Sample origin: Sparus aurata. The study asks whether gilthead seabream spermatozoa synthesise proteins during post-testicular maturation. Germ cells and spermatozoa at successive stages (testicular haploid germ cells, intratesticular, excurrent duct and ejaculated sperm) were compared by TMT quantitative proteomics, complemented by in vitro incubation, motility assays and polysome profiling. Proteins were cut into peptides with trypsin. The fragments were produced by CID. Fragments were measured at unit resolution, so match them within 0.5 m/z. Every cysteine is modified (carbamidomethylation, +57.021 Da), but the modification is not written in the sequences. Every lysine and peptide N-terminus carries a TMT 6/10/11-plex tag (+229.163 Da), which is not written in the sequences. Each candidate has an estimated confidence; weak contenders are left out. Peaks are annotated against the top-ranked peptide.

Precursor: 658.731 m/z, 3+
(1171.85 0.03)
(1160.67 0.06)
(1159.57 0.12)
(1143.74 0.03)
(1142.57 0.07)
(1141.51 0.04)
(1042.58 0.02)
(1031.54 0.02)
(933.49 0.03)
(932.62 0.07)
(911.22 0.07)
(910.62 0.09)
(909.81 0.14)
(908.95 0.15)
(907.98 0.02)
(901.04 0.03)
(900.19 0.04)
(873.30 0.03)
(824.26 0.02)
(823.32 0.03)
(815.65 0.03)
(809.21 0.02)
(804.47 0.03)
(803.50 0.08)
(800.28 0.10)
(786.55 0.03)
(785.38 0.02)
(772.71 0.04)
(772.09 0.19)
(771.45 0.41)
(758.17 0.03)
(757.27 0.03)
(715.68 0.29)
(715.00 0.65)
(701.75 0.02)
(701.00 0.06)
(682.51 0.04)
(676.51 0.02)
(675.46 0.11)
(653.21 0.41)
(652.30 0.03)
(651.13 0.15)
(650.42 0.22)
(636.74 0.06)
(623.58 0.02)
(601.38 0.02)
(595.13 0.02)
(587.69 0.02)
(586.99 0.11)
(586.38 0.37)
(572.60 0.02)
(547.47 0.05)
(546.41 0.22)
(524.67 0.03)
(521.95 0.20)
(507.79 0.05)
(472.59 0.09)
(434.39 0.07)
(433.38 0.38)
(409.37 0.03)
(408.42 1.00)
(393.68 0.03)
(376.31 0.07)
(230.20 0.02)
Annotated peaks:
376.31,y1
433.38,y2
546.41,y3
675.46,y4
803.50,y5
932.62,y6
1031.54,y7
1159.57,y8
815.65,b3
408.42,b3 2+
472.59,b4 2+
521.95,b5 2+
1171.85,b6
586.38,b6 2+
650.42,b7 2+
715.00,b8 2+
771.45,b9 2+
800.28,b10 2+
682.51,b2-H2O
434.39,y2 13C
547.47,y3 13C
676.51,y4 13C
804.47,y5 13C
933.49,y6 13C
1160.67,y8 13C
Best match: KLDQVEQELGK
Probability correct: 99%
Modified residues: only the fixed ones | Calculated mass: 1973.1766 Da | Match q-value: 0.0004